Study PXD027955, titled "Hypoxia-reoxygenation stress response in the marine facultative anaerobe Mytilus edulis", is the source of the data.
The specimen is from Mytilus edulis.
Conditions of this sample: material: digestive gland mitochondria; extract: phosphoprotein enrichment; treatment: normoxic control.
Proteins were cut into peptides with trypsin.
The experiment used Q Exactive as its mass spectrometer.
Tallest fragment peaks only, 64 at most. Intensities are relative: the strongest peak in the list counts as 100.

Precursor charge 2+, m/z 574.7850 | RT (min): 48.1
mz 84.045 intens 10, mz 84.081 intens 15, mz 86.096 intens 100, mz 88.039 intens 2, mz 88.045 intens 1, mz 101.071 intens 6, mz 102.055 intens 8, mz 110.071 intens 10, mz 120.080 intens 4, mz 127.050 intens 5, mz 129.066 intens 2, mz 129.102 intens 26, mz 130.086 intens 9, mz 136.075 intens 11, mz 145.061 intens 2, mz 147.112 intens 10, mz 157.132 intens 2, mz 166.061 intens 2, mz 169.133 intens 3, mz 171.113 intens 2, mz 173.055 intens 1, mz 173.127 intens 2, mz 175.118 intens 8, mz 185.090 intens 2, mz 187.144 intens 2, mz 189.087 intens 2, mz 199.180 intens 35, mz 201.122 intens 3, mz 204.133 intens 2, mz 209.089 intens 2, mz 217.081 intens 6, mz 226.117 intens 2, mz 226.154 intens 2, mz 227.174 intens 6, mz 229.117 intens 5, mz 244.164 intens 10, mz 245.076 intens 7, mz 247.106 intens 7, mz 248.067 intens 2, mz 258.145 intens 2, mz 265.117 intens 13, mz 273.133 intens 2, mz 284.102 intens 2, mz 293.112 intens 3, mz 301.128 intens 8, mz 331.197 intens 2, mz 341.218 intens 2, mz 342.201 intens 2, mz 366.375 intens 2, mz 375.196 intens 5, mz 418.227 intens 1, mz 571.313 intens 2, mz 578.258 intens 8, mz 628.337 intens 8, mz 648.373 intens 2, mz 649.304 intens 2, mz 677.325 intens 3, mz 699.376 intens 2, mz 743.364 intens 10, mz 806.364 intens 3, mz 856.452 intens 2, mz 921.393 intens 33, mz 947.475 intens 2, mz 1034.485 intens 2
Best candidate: EYIDGPVNNK
Confidence: 90%
Modifications: none; Formula: C50H77N13O18; Monoisotopic mass: 1147.5510 Da; Precursor mass error: +3.9 ppm; Cleavages seen: 6 of 9; Order not fixed by the main ion series: E1-Y2, P6-V7
Assigned peaks:
84.045	imm E-H2O
84.081	imm K-NH3
86.096	imm L/I
88.039	imm D
102.055	a1
129.102	y1-H2O
130.086	y1-NH3
136.075	imm Y
147.112	y1
265.117	a2
293.112	b2
375.196	y3
571.313	y5
628.337	y6
743.364	y7
856.452	y8
Likely also present: LIDEVC(cam)SSPK/2 at m/z 574.29, with b2 227.174, y2 244.164, y3 331.197, b3 342.201, y4 418.227, y5 578.258, y6 677.325, y7 806.364, y8 921.393